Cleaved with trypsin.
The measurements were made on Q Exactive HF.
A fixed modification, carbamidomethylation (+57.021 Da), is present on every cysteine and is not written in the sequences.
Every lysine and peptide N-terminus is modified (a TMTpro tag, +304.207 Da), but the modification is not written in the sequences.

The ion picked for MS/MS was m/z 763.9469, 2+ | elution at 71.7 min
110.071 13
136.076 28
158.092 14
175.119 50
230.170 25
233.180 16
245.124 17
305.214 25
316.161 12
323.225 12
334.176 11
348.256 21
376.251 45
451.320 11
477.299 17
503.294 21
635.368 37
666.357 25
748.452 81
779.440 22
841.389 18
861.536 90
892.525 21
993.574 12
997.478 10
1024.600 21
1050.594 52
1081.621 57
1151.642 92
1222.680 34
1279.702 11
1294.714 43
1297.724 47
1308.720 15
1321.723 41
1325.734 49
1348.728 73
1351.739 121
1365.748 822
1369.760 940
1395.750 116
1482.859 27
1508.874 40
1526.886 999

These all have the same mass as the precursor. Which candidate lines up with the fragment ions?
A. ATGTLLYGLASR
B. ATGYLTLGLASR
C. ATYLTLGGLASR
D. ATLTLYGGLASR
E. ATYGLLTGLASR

Answer: A
b and y ions matched to peaks: 15 for A, 9 for B, 8 for C, 8 for D and 8 for E.

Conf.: 0.99
Fragment ions: 136.076 (imm. Y); 158.092 (y1-NH3); 175.119 (y1); 245.124 (y2-NH3); 305.214 (whole tag); 316.161 (y3-NH3); 348.256 (a1); 376.251 (b1); 477.299 (b2); 503.294 (y5); 635.368 (b4); 666.357 (y6); 748.452 (b5); 779.440 (y7); 861.536 (b6); 892.525 (y8); 993.574 (y9); 1024.600 (b7); 1050.594 (y10); 1081.621 (b8); 1151.642 (y11); 1526.886 (precursor)